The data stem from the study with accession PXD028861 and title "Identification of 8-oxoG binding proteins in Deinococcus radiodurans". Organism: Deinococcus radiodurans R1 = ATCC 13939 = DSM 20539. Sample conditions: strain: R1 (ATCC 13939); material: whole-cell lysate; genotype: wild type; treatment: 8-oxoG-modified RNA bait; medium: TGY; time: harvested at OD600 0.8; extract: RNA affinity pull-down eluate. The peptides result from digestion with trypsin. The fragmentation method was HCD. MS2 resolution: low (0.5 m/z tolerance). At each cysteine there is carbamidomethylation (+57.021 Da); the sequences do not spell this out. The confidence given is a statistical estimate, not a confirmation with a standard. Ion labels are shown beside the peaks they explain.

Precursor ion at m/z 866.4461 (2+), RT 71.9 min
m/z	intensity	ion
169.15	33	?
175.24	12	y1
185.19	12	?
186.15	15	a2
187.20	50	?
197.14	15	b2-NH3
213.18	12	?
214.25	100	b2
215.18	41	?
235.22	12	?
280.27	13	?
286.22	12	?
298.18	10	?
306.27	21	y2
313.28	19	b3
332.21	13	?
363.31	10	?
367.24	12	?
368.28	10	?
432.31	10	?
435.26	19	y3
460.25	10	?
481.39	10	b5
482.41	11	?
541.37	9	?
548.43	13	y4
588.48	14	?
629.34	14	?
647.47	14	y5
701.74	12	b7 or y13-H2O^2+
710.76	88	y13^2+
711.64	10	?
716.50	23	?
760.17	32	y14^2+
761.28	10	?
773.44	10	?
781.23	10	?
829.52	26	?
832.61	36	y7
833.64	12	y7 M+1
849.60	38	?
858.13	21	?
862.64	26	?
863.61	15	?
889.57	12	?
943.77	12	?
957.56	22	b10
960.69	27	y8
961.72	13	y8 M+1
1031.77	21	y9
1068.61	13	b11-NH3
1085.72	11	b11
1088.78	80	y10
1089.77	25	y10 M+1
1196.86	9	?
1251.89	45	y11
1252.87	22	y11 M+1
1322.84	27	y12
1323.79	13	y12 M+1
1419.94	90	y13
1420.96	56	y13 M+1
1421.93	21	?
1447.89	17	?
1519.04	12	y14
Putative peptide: VNVPAYGAQGQVLEMR
ID confidence: confident, 99%
PTMs: none
Elemental formula: C75H122N22O23S
Matched intensity: 61%
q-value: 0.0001
Source protein: Endonuclease MutS2 (mutS2, Q9RSZ3)
Location: 628-643
Observed mass: 1730.878 Da
Order not fixed by the main ion series: V1-N2